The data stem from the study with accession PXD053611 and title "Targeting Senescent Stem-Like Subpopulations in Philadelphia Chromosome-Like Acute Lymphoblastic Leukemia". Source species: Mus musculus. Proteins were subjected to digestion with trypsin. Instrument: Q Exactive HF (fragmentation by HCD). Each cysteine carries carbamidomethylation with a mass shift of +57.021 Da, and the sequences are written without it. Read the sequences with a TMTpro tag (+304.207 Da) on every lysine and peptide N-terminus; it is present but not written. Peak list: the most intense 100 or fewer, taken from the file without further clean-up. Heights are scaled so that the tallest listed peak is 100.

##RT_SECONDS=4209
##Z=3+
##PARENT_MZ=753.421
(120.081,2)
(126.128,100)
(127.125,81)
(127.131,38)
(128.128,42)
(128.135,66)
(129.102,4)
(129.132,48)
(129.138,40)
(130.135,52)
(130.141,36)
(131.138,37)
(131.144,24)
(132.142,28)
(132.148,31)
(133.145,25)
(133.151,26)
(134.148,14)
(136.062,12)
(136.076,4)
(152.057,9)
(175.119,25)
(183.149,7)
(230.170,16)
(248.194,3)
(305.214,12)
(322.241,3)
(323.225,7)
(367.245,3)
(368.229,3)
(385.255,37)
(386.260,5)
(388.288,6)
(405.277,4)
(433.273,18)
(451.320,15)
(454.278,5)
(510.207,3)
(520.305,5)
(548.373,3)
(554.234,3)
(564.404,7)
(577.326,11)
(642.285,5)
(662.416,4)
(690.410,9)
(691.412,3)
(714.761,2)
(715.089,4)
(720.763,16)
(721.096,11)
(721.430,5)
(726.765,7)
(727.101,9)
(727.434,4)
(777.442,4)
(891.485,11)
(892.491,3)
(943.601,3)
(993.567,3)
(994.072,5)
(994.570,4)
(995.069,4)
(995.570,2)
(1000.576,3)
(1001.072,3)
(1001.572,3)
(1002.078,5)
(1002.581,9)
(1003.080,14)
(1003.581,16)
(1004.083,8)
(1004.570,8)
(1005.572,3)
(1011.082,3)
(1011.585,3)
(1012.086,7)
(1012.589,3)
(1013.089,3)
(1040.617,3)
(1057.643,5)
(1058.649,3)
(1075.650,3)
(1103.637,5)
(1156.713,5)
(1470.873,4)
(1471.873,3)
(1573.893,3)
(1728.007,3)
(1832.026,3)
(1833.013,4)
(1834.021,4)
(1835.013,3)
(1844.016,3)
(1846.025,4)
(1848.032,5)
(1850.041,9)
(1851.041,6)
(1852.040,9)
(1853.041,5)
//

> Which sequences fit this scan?
1. QSGLSNLVNGKS[Phospho]PIR [0.99]

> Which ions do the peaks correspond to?
| m/z | ion |
|---|---|
| 175.119 | y1 +R |
| 385.255 | y3 +PI |
| 433.273 | b1 +Q |
| 520.305 | b2 +S |
| 577.326 | b3 +G |
| 690.410 | b4 +L |
| 777.442 | b5 +S |
| 891.485 | b6 +N |
| 1004.570 | b7 +L |
| 1103.637 | b8 +V |
| 367.245 | y3-H2O |
| 368.229 | y3-NH3 |
| 454.278 | y4-H3PO4 |
| 943.601 | y6-H3PO4 |
| 1057.643 | y7-H3PO4 |
| 1156.713 | y8-H3PO4 |
| 1470.873 | y11-H3PO4 |
| 1728.007 | y14-H3PO4 |
| 405.277 | a1 |
| 662.416 | a4 |
| 1075.650 | a8 |
| 720.763 | precursor-H3PO4+++ |
| 305.214 | whole tag |
| 126.128 | reporter ion |
| 127.125 | reporter ion |
| 127.131 | reporter ion |
| 128.128 | reporter ion |
| 128.135 | reporter ion |
| 129.132 | reporter ion |
| 129.138 | reporter ion |
| 130.135 | reporter ion |
| 130.141 | reporter ion |
| 131.138 | reporter ion |
| 131.144 | reporter ion |
| 132.142 | reporter ion |
| 132.148 | reporter ion |
| 133.145 | reporter ion |
| 133.151 | reporter ion |
| 134.148 | reporter ion |
| 386.260 | y3 isotope |
| 691.412 | b4 isotope |
| 721.096 | precursor-H3PO4+++ isotope |
| 721.430 | precursor-H3PO4+++ 2nd isotope |
| 892.491 | b6 isotope |
| 1005.572 | b7 isotope |
| 1058.649 | y7-H3PO4 isotope |
| 1471.873 | y11-H3PO4 isotope |

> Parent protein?
E3 ubiquitin-protein ligase TRIM33 (Trim33, Q99PP7), residues 866 to 880.

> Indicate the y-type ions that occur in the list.
y1 and y3.

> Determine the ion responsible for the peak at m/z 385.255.
m/z 385.255, ion y3, the last 3 residues (PIR), charge 1+.